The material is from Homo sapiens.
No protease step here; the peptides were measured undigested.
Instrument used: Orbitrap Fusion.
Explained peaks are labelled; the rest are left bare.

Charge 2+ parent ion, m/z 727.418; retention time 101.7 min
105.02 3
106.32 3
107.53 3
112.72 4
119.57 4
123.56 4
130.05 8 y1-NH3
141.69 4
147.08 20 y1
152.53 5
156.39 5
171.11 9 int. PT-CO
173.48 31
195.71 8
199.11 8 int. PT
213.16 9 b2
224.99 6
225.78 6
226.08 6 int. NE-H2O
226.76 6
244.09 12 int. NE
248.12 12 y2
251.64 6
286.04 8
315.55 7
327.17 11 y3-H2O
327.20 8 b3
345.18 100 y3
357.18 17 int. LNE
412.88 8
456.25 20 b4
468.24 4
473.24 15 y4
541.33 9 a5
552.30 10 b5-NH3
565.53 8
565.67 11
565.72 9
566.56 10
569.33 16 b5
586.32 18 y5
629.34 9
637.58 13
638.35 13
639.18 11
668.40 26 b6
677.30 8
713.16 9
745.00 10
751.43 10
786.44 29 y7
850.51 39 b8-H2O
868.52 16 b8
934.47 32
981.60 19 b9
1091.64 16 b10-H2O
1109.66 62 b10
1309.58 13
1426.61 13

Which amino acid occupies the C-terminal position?
Residue: glutamine (Q).

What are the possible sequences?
{"VLNEIVSILQPTQ": "99%"}